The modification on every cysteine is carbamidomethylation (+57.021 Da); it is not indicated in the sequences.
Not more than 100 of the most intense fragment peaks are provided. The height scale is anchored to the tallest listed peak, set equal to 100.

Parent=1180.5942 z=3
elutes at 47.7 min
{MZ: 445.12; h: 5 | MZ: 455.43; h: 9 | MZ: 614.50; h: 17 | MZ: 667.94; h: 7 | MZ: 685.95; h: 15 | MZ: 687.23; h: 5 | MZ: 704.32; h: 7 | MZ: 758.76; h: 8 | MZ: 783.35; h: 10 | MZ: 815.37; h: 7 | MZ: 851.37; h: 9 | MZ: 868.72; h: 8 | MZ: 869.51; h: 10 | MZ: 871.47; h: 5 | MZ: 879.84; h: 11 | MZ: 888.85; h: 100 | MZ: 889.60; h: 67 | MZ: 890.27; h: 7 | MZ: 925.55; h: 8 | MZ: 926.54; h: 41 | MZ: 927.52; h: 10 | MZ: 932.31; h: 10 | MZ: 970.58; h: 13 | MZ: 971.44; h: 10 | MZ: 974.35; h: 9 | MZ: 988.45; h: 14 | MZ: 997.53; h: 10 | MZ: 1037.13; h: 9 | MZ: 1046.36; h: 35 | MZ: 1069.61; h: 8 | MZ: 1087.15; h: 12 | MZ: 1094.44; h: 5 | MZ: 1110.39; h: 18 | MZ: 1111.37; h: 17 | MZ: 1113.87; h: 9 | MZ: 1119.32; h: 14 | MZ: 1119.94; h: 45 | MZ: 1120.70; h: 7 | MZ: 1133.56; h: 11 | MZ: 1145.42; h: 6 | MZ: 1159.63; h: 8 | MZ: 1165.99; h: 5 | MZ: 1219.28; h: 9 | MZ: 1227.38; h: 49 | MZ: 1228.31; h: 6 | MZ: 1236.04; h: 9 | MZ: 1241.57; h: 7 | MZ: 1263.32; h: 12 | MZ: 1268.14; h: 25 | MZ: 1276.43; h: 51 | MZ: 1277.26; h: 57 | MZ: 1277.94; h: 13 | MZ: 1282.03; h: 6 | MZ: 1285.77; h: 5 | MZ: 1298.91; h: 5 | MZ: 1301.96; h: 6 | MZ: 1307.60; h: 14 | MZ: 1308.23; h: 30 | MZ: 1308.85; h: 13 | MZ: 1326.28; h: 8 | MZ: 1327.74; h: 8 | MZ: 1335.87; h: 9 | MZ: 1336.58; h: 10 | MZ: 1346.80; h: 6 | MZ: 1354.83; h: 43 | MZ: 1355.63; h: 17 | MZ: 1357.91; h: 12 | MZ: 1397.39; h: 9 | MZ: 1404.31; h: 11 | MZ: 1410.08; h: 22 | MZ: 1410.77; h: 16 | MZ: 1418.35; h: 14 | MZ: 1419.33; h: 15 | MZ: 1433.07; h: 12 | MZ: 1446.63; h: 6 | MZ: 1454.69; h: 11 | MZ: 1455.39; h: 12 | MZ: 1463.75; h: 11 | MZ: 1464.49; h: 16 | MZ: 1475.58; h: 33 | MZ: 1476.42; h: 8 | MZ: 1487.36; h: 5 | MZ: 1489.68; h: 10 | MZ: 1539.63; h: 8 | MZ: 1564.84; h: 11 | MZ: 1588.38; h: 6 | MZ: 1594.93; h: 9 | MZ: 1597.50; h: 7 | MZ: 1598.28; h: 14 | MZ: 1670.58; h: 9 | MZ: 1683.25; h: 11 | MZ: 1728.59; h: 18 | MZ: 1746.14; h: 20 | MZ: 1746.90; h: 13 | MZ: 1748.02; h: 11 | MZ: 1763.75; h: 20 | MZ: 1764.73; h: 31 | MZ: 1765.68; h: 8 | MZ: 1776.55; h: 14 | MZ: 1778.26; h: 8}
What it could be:
#1 SLM[Oxidation]DQLQGVVTNFGSGIPDFHAVLAGPGTPGN[Deamidated]GLR (0.95)
PTMs: oxidation on M3 and deamidation on N32
Molecular formula: C155H243N43O50S
Theoretical neutral mass: 3538.7515 Da
Error: +2.6 ppm
Intensity explained: 46%
Cleavages seen: 20 of 34
From protein: Metabotropic glutamate receptor 1 (Grm1, P97772)
Location: 1035-1069
Order not shown by the fragments: S1-L2, M3-D4, T11-N12, G14-S15, G16-I17, P18-D19, F20-A22, V23-L24, P27-T29, P30-N32, G33-L34
Ions assigned: y6 (614.50) | b6-NH3 (687.23) | b6 (704.32) | b7-NH3 (815.37) | y9 (869.51) | b8-H2O (871.47) | y18 2+ (888.85) | y10 (926.54) | y10 iso1 (927.52) | b9-H2O (970.58) | b9-H2O iso1 (971.44) | y20 2+ (974.35) | b9 or b19 2+ (988.45) | y11 (997.53) | y22 2+ (1046.36) | b10-H2O (1069.61) | y23 2+ (1119.94) | b22 2+ (1165.99) | y25 2+ (1227.38) | b24-H2O 2+ (1263.32) | y26 2+ (1276.43) | b12-NH3 (1285.77) | b25-H2O 2+ (1298.91) | b25 2+ (1307.60) | y27 2+ (1326.28) | b26 2+ (1336.58) | y28 2+ (1354.83) | b28-H2O 2+ (1404.31) | b29 2+ (1463.75) | y30 2+ (1475.58) | b14-NH3 (1489.68) | y31 2+ (1539.63) | y16 (1564.84) | b32 2+ (1598.28) | y33 2+ (1670.58) | b34 2+ (1683.25) | b17 (1763.75)

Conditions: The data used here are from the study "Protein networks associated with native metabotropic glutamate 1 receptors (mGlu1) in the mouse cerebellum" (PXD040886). The sample derives from Mus musculus. Sample details: material: cerebellum; treatment: immunoprecipitation with anti-mGlu1α antibody. Digestion was done with trypsin. Tandem mass spectra were obtained on LTQ Orbitrap by means of CID fragmentation. The fragment scans are low resolution (about ±0.5 m/z).